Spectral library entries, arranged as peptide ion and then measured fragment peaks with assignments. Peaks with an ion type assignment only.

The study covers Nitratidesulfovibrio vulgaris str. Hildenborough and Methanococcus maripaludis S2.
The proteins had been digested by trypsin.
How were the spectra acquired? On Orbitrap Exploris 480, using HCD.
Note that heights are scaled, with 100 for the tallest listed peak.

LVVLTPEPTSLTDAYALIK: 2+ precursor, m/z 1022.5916
129.103 (27) [y1-H2O]
136.076 (10) [immonium Y]
147.114 (7) [y1]
171.113 (23) [TP-CO internal]
185.166 (29) [a2]
199.109 (21) [TP internal]
213.161 (81) [b2]
215.140 (17) [LT internal]
227.104 (18) [PE internal]
296.198 (18) [VLT-H2O internal]
312.230 (80) [b3]
314.209 (40) [VLT internal]
397.318 (10) [a4]
413.278 (19) [VVLT internal]
425.314 (21) [b4]
427.293 (22) [y4-NH3]
498.366 (8) [a5]
508.353 (12) [b5-H2O]
526.363 (25) [b5]
646.862 (27) [y12++]
678.426 (12) [y6]
759.910 (18) [y14++]
810.433 (12) [y15++]
810.935 (13) [y15++ isotope]
894.500 (13) [y8]
1014.068 (14) [parent-NH3++]
1094.620 (9) [y10]
1292.715 (46) [y12]
1518.814 (100) [y14]
1619.866 (16) [y15]
Reliability: almost certain